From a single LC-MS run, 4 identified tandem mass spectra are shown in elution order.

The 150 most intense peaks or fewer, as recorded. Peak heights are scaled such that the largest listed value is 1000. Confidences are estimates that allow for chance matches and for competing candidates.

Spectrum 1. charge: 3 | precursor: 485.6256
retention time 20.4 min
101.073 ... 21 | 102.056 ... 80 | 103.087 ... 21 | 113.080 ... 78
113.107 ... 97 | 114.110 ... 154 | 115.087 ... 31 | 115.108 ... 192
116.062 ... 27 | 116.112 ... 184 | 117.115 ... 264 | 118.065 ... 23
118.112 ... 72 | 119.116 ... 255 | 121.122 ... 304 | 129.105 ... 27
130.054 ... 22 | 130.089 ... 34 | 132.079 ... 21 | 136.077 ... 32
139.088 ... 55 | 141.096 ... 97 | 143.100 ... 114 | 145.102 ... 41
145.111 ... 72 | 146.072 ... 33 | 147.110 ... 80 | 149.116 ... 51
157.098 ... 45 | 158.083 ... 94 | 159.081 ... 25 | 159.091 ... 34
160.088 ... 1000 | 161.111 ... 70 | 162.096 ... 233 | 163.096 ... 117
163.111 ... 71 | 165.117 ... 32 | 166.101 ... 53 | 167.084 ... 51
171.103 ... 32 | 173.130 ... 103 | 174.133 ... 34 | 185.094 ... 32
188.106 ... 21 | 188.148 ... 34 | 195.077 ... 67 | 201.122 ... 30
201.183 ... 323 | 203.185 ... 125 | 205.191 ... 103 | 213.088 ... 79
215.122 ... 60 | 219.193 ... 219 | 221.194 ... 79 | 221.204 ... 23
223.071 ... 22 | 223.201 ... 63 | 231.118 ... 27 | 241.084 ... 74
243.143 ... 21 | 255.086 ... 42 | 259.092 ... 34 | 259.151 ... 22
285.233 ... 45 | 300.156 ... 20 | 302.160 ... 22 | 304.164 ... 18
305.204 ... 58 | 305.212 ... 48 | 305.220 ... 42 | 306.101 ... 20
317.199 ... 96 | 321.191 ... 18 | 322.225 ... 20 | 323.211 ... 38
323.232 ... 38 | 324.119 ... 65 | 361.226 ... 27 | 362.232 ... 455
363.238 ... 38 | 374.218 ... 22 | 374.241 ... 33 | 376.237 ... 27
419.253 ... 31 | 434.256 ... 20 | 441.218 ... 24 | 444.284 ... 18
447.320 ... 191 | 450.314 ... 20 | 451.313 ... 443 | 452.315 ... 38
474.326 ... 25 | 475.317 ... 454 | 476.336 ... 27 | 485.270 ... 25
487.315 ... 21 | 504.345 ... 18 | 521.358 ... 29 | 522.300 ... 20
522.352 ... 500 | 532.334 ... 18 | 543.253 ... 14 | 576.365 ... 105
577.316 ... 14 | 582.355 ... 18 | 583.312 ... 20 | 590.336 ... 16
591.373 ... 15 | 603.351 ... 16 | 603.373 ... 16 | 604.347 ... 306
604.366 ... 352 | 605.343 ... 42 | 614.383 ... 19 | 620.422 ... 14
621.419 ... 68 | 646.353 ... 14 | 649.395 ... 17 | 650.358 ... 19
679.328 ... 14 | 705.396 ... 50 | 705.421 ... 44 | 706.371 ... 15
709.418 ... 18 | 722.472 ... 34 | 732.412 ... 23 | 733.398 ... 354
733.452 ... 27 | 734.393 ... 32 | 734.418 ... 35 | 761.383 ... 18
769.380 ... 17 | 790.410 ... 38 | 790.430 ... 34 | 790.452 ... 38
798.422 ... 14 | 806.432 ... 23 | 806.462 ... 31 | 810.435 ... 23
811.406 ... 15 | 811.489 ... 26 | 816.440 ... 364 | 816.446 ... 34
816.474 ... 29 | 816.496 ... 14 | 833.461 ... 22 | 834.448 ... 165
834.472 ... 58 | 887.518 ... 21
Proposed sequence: [+304.2054]-GLEETVAK[+304.2054] - secure
Protein match: Kinesin-1 heavy chain (Kif5b, Q61768)
Peak labels: 522.352 y2, 362.232 b1, 475.317 b2, 451.313 y1, 816.440 b5-H2O, 733.398 b4, 604.366 b3, 121.122 reporter, 117.115 reporter, 119.116 reporter, 115.108 reporter, 447.320 a2, 116.112 reporter, 834.448 b5, 114.110 reporter, 576.365 a3, 113.107 reporter, 102.056 imm. E, 118.112 reporter, 621.419 y3, 834.472 y5-NH3, 305.212 whole tag, 363.238 b1 13C, 452.315 y1 13C, 722.472 y4, 504.345 y2-H2O

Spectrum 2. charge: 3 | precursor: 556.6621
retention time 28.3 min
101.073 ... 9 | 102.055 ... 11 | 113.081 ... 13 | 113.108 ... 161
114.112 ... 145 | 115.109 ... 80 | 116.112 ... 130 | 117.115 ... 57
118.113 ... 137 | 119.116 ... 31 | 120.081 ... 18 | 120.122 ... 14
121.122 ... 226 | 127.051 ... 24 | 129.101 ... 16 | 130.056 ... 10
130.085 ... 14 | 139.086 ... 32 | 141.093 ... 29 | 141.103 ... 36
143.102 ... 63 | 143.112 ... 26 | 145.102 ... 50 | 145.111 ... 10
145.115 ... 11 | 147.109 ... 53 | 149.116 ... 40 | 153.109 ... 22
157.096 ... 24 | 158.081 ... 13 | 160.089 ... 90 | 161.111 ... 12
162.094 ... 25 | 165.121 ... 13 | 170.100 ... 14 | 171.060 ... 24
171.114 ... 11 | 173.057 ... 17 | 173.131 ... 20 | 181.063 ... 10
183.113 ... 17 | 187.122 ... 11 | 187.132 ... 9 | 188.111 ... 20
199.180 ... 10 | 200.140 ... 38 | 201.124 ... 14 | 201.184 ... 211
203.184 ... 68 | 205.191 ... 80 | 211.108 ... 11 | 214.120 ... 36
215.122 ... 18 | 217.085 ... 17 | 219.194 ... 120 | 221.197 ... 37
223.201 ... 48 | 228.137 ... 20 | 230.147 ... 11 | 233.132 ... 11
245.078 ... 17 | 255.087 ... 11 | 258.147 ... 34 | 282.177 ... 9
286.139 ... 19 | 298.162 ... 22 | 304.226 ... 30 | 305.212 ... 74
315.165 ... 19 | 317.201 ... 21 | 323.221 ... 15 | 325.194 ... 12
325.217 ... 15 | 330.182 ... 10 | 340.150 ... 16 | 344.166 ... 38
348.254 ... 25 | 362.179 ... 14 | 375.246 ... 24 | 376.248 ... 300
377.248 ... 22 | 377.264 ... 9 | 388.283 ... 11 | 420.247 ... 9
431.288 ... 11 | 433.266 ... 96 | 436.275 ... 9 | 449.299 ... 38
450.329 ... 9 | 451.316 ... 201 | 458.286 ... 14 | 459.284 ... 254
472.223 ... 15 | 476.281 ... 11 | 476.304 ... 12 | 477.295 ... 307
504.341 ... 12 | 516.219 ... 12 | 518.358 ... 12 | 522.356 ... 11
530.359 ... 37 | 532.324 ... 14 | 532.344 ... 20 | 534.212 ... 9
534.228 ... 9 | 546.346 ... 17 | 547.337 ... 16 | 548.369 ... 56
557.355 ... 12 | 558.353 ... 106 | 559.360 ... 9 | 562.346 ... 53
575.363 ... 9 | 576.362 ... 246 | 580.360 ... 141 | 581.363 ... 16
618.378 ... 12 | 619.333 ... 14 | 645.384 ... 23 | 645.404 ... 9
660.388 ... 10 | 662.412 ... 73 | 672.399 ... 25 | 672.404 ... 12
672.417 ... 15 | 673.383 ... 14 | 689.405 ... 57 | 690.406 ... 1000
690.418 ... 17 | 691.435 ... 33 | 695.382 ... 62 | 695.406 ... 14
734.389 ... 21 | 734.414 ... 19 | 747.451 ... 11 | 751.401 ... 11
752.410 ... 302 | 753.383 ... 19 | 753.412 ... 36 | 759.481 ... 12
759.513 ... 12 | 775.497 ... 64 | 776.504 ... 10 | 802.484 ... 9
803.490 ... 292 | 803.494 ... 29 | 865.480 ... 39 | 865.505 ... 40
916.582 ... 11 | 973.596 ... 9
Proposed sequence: [+304.2054]-ATVNLLGDEK[+304.2054] - secure
Protein match: Receptor expression-enhancing protein (Reep5, G3X8R0)
Peak labels: 690.406 b4, 477.295 b2, 752.410 y4, 376.248 b1, 459.284 b2-H2O, 576.362 b3, 121.122 reporter, 451.316 y1, 113.108 reporter, 114.112 reporter, 580.360 y2, 118.113 reporter, 116.112 reporter, 558.353 b3-H2O, 115.109 reporter, 305.212 whole tag, 662.412 a4, 775.497 a5, 695.382 y3, 117.115 reporter, 548.369 a3, 562.346 y2-H2O, 865.480 y5, 449.299 a2, 753.412 y4 13C, 119.116 reporter, 803.494 b5, 672.399 b4-H2O, 348.254 a1, 377.248 b1 13C, 734.389 y4-H2O, 286.139 internal LGD, 315.165 internal TVN, 183.113 internal TV-H2O, 245.078 internal DE, 581.363 y2 13C, 201.124 internal TV, 673.383 b4-NH3, 120.122 reporter, 102.055 imm. E, 916.582 b6, 776.504 a5 13C, 559.360 b3-H2O 13C, 973.596 b7

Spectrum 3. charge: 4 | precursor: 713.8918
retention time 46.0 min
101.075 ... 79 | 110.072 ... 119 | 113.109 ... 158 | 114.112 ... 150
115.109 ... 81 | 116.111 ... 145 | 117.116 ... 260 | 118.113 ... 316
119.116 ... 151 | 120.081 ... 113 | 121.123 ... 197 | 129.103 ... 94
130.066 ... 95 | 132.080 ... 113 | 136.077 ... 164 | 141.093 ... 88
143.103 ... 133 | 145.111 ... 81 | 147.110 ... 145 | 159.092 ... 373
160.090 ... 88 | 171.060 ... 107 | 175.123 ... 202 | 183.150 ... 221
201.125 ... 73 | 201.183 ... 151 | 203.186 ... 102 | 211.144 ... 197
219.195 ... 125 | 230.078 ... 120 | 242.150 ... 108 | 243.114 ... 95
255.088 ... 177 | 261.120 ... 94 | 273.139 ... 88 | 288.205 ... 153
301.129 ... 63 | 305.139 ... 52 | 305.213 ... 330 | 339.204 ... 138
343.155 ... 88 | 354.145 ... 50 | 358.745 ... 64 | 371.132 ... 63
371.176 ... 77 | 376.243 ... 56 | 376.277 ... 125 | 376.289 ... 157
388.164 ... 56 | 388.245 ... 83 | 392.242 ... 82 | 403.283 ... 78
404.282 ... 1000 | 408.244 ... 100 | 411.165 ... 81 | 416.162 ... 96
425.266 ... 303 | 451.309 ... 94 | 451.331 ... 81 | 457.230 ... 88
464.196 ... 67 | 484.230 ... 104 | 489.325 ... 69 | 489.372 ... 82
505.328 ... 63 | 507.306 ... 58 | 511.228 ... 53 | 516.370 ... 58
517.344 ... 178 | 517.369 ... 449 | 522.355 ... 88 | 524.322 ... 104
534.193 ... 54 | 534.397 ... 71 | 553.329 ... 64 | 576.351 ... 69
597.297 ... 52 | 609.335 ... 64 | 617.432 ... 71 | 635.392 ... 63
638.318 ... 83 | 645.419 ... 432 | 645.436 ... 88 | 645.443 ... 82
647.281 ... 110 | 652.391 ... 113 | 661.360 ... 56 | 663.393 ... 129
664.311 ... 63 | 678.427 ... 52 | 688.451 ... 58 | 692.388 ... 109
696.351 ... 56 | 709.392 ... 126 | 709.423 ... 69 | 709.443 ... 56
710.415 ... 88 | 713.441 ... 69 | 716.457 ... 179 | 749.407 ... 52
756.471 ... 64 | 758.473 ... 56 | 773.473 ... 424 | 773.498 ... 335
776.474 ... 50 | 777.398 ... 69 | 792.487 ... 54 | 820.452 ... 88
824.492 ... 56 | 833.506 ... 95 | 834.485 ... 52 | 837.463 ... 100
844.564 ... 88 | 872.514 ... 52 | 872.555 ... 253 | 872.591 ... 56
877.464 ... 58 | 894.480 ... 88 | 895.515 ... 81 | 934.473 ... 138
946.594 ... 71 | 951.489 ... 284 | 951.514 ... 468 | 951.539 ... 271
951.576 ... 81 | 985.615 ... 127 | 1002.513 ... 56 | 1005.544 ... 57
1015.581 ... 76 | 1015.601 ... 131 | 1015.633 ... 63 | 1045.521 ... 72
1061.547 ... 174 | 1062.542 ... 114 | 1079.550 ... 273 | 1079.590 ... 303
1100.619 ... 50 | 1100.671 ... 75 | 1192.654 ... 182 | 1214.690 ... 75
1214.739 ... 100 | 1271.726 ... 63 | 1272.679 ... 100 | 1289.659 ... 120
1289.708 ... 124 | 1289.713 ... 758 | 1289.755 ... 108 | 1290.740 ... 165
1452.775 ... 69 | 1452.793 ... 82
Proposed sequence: [+304.2054]-VLQAGVLDNWYPLQGGQGQVHLR - secure
Protein match: Extended synaptotagmin-1 (Esyt1, Q3U7R1)
Peak labels: 404.282 b1, 951.514 y9, 517.369 b2, 645.419 b3, 773.473 b5, 159.092 imm. W, 305.213 whole tag, 118.113 reporter, 425.266 y3, 1079.590 y10, 117.116 reporter, 872.555 b6, 183.150 internal PL-CO, 211.144 internal PL, 1192.654 y11, 716.457 b4, 136.077 imm. Y, 113.109 reporter, 376.289 a1, 288.205 y2, 119.116 reporter, 114.112 reporter, 116.111 reporter, 339.204 internal PLQ, 934.473 y16 2+, 985.615 b7, 709.392 parent-H2O 4+, 1289.708 y12, 230.078 internal DN, 110.072 imm. H, 652.391 y5, 692.388 y6-NH3, 242.150 internal LQ, 524.322 y4, 408.244 y3-NH3, 837.463 y7, 1272.679 y12-NH3, 820.452 y7-NH3, 894.480 y8, 489.372 a2, 115.109 reporter, 1100.671 b8, 1214.690 b9, 617.432 a3, 1452.775 y13, 709.423 y6, 464.196 internal NWY, 756.471 b5-NH3, 301.129 internal NW, 507.306 y4-NH3, 877.464 y8-NH3

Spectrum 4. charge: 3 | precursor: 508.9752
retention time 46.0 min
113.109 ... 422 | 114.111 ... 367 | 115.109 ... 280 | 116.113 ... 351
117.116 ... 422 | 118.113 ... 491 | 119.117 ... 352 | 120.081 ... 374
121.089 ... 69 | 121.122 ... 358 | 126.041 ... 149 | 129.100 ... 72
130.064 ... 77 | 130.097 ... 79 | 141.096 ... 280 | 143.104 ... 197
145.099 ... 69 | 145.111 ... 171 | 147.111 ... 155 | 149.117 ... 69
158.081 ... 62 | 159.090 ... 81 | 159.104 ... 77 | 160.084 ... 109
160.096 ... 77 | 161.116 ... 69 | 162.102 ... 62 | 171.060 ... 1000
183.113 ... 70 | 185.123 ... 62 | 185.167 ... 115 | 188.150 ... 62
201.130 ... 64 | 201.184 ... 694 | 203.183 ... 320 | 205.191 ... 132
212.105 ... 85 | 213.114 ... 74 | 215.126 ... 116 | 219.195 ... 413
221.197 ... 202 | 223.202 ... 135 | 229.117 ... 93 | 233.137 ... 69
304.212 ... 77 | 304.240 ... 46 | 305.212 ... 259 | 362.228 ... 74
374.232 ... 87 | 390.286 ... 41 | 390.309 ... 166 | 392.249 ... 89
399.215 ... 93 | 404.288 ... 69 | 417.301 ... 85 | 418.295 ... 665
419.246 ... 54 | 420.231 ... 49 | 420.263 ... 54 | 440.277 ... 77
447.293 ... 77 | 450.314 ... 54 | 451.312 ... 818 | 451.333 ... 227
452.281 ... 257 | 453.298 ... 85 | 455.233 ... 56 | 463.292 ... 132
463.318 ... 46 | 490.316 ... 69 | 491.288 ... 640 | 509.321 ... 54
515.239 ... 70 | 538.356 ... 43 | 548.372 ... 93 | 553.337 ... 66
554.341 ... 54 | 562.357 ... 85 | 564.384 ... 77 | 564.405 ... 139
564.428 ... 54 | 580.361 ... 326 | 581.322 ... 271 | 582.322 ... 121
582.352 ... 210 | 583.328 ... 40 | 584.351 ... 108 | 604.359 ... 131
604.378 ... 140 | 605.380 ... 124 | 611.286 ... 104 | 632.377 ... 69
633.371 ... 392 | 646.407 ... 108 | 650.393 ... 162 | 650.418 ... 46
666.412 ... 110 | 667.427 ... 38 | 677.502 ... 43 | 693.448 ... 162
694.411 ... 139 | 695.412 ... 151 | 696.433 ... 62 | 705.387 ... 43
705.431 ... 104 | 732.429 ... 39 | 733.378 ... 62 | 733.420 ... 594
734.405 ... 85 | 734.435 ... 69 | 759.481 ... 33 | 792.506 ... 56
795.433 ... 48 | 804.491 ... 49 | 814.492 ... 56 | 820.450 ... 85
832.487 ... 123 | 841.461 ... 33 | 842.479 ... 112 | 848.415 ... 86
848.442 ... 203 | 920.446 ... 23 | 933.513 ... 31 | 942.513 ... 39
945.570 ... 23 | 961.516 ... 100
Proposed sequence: [+304.2054]-WLEVLEK[+304.2054] - secure
Protein match: Golgi-associated PDZ and coiled-coil motif-containing protein (Gopc, Q8BH60)
Peak labels: 451.312 y1, 491.288 b1, 733.420 b3, 118.113 reporter, 113.109 reporter, 117.116 reporter, 114.111 reporter, 121.122 reporter, 119.117 reporter, 116.113 reporter, 580.361 y2, 115.109 reporter, 305.212 whole tag, 452.281 y5-H2O 2+, 693.448 y3, 604.378 b2, 463.292 a1, 832.487 b4, 705.431 a3, 562.357 y2-H2O, 159.090 imm. W, 792.506 y4, 814.492 b4-H2O, 804.491 a4, 945.570 b5

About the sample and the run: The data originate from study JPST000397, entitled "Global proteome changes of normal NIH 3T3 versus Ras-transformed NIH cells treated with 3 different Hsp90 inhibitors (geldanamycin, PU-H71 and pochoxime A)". Taxonomy: Mus musculus. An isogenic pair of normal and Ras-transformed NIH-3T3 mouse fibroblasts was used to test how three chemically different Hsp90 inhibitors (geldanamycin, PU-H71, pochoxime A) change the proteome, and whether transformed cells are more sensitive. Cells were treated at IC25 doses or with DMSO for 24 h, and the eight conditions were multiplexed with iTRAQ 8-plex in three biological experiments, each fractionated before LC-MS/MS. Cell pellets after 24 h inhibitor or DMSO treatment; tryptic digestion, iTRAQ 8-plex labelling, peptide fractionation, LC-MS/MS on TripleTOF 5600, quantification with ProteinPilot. The sample: material: cultured fibroblast cells; time: 24 h treatment; medium: DMEM with 10% fetal bovine serum; mixed in run: normal NIH-3T3 and Ras-transformed NIH-3T3 cells treated with vehicle (DMSO), geldanamycin, PU-H71 or pochoxime A. The proteins had been digested by trypsin. What were the spectra measured on? TripleTOF 5600.